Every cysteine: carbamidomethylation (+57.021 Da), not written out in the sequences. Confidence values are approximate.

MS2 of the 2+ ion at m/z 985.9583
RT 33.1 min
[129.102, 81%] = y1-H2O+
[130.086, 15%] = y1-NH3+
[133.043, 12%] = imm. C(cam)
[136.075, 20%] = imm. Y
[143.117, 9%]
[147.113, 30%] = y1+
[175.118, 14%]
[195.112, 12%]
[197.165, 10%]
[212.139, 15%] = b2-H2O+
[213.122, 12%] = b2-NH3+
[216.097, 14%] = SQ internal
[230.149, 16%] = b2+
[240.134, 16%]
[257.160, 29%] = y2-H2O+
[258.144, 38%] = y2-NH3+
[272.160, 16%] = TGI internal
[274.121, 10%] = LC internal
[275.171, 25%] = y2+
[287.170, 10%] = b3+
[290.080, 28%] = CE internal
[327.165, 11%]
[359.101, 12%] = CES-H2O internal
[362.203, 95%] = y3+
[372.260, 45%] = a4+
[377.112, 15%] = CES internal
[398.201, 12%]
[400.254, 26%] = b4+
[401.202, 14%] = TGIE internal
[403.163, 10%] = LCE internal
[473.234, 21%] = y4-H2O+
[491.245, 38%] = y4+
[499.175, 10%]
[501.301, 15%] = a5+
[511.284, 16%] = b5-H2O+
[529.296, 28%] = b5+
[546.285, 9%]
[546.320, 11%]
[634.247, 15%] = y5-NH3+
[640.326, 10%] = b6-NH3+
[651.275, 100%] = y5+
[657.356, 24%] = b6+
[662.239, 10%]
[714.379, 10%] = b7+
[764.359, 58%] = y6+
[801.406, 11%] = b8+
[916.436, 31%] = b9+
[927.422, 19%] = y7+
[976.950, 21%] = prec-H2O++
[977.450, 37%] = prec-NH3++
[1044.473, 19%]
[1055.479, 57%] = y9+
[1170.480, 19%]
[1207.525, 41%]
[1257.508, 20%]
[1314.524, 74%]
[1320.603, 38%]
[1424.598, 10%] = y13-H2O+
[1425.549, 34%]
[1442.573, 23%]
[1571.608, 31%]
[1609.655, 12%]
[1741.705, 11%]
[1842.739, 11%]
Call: KTGIEQGSDAGYLCESQK
Posterior probability: 0.99
Modifications: only the fixed ones
Molecular formula: C81H131N23O32S
Monoisotopic mass: 1969.9051 Da
Source protein: Trifunctional enzyme subunit alpha, mitochondrial (HADHA, P40939)
Residues: 309-326
Species: Homo sapiens
Order taken from the database: K1-T2, A10-G11

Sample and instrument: Material from Homo sapiens was analysed. The sample: clinical group: histologically normal; time: fetal; material: liver; extract: basic reversed-phase peptide fractionation; method: basic reversed-phase fractionation, LTQ Orbitrap Elite; fraction: 07. Fragmentation: HCD.